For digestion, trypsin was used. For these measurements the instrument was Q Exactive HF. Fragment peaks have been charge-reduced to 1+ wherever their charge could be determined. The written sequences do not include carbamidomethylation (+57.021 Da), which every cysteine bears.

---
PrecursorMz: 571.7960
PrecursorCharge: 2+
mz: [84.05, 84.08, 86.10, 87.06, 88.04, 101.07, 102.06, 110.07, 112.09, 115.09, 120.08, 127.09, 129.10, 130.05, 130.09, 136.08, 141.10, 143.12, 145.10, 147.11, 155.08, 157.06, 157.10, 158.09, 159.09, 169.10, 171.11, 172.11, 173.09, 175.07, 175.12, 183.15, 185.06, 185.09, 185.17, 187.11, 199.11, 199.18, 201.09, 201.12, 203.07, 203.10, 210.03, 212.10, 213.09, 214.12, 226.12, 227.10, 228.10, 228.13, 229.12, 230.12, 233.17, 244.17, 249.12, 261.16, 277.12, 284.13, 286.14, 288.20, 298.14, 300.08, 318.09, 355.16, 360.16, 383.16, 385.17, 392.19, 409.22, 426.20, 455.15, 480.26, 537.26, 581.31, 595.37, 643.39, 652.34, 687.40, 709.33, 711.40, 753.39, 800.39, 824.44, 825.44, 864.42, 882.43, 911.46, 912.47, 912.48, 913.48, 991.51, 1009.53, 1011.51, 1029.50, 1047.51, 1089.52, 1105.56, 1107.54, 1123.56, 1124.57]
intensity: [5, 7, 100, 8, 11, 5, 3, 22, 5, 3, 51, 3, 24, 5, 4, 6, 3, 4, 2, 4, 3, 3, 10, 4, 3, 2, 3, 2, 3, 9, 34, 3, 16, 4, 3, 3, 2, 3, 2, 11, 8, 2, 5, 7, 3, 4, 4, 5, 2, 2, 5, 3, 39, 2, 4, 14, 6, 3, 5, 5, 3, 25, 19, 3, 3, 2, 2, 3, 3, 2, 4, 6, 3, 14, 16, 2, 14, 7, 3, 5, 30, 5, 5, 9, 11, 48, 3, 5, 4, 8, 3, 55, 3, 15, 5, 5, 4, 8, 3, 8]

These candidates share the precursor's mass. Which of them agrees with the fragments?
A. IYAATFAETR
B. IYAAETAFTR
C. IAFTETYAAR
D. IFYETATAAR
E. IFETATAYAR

Answer: E (IFETATAYAR).

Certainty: 99%
Peaks accounted for: 84.05 immonium E-H2O | 86.10 immonium L/I | 102.06 immonium E | 112.09 immonium R-NH3 | 120.08 immonium F | 136.08 immonium Y | 145.10 int(TA-CO) | 155.08 int(TA-H2O) | 158.09 y1-NH3 | 173.09 int(TA) | 175.12 y1 | 233.17 a2 | 249.12 int(FE-CO) | 261.16 b2 | 277.12 int(FE) | 392.19 y3-NH3 | 409.22 y3 | 480.26 y4 | 581.31 y5 | 652.34 y6 | 753.39 y7 | 864.42 y8-H2O | 882.43 y8 | 1029.50 y9